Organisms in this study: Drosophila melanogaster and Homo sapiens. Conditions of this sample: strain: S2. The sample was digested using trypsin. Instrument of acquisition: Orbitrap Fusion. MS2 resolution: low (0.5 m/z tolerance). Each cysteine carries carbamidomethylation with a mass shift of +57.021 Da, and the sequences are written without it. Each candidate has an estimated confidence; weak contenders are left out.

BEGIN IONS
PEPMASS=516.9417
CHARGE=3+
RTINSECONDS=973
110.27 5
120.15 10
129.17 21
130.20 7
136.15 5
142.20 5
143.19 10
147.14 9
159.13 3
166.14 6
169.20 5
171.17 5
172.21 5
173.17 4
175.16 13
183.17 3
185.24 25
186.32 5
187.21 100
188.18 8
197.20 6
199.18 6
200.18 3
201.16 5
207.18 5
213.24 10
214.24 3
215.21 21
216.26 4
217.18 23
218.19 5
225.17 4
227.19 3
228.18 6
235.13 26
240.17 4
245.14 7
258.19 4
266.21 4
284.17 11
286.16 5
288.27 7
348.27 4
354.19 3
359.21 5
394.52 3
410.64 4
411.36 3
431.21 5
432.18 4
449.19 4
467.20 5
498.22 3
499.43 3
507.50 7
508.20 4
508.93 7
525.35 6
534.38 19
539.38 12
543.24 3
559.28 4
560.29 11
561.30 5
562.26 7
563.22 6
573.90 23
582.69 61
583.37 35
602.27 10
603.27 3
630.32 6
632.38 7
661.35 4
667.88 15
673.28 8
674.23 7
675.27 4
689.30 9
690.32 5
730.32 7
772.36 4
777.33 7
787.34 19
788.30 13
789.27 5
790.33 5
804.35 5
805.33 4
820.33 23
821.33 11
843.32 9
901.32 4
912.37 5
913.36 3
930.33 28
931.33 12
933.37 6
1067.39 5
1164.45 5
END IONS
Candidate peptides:
* TIAVPHSLQSPQDR - very high
Mods: none
Molecular formula: C66H109N21O22
Calculated monoisotopic mass: 1547.8056 Da
Precursor mass error: -1.5 ppm
Cleavages seen: 9 of 13
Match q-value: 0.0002
Interpreted peaks: y1 175.16; a2 187.21; b2 215.21; b3 286.16; y9++ 534.38; y10-H2O++ 573.90; y10++ 582.69; y5 602.27; y5 isotope 603.27; y11++ 632.38; y12++ 667.88; y6 730.32; y7 843.32; y8 930.33; y8 isotope 931.33; y9 1067.39; y10 1164.45